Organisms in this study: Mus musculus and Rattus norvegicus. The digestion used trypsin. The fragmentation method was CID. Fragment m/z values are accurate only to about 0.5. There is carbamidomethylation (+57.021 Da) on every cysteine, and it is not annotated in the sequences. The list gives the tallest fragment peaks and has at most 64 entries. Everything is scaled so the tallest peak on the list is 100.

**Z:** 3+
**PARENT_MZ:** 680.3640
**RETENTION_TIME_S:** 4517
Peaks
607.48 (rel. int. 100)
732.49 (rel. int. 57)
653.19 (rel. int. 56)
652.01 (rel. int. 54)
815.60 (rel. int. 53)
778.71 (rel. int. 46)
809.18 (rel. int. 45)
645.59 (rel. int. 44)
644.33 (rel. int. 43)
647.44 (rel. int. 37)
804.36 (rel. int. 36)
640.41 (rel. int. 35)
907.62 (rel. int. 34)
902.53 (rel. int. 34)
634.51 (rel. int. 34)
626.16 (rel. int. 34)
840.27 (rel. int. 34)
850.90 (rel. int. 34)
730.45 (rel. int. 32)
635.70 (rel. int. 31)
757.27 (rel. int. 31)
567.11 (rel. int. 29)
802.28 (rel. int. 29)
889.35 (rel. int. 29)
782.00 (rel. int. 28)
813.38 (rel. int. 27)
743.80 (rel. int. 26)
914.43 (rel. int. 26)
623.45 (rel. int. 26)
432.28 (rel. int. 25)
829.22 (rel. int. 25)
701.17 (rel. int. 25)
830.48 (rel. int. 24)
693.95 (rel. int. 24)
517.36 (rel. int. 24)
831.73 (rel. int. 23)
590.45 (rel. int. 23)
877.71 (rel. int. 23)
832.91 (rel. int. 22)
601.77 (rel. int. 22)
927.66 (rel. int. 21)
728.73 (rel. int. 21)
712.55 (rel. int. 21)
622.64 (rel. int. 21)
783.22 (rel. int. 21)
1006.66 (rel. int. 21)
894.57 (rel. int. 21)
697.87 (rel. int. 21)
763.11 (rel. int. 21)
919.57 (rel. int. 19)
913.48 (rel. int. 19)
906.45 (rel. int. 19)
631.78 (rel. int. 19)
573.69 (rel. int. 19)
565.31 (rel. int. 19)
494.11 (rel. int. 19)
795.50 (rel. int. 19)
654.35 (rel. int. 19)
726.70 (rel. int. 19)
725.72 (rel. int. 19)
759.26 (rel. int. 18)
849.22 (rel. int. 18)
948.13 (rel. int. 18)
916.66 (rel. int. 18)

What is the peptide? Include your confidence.
NLNSFFAIVMGLSNVAVSR
Confidence: secure

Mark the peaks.
432.28 [y4], 645.59 [y6], 732.49 [y7], 902.53 [y9], 517.36 [y10++], 567.11 [y11++], 623.45 [y12++], 907.62 [b8], 1006.66 [b9], 697.87 [b13++], 804.36 [b15++], 840.27 [b16++]